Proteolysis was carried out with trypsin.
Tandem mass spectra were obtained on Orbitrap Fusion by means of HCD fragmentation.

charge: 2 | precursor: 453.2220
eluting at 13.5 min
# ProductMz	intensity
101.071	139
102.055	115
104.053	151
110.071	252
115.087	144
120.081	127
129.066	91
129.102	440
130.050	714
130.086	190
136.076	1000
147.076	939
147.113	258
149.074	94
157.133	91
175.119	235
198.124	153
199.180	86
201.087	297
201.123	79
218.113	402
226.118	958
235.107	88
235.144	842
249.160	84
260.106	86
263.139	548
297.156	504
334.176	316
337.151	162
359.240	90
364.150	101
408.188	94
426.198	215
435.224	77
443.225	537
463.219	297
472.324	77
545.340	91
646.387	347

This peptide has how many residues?
Peptide length = 8 residues.

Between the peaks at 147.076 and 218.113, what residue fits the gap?
Gap: 71.037 | Match: alanine (A) | Residue mass: 71.037

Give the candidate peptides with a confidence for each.
VYAEPQAQ (prob. 99%)

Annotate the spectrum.
ion	m/z
y1	147.076
y2	218.113
y4	443.225
b2	263.139
b3	334.176
b4	463.219
y1-H2O	129.066
y1-NH3	130.050
y2-NH3	201.087
y4-NH3	426.198
a2	235.144
a4	435.224
int. PQ-CO	198.124
int. PQ	226.118
int. YA	235.107
int. PQA	297.156
int. YAE	364.150
imm. Q	101.071
imm. E	102.055
imm. Y	136.076

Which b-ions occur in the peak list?
b2, b3 and b4.

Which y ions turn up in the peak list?
y1, y2 and y4.

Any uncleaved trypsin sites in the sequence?
Zero.